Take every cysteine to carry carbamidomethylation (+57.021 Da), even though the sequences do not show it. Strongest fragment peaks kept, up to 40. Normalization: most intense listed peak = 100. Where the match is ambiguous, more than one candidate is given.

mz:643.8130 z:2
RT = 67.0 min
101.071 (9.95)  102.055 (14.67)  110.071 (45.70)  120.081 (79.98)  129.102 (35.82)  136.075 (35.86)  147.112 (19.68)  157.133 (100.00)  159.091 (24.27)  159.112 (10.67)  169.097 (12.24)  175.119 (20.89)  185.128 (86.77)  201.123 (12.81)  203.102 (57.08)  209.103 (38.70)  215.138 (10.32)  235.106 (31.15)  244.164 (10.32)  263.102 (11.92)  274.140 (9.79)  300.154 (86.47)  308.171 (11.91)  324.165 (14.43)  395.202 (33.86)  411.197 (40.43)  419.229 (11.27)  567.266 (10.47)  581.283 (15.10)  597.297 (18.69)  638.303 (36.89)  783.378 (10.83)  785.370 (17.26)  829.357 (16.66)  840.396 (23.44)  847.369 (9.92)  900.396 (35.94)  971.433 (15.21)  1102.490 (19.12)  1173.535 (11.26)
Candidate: IADFGWSVHAPS
Probability correct: 0.99
Elemental formula: C60H83N15O17; Precursor error: +1.8 ppm; Intensity explained: 69%; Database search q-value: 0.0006; Peptide ends: one end was not made by the enzyme
Assignments: imm(H) 110.071; imm(F) 120.081; a2+ 157.133; imm(W) 159.091; int(AP) 169.097; b2+ 185.128; y2+ 203.102; int(HA) 209.103; int(DF-CO) 235.106; int(DF) 263.102; y3+ 274.140; b3+ 300.154; int(VHA) 308.171; int(SVH) 324.165; int(SVHA) 395.202; y4+ 411.197; y6+ 597.297; y7+ 783.378; y8+ 840.396; y10+ 1102.490; y11+ 1173.535

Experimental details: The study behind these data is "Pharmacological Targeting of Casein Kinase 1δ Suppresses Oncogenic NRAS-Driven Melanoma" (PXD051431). Source organism: Homo sapiens. The study asks how oncogenic NRAS Q61 mutants are stabilised in melanoma and identifies CK1δ and the deubiquitinase USP46 as regulators. Tandem affinity purification coupled to mass spectrometry was used to find interactors of FLAG-S-tagged NRAS Q61R and USP46, compared with an empty vector control, in melanoma cells. The sample: material: cells; treatment: bait: FLAG-S-USP46; extract: tandem affinity purification (anti-FLAG then S-protein). Proteins were cut into peptides with trypsin. Instrument used: Q Exactive. Fragmentation used: HCD.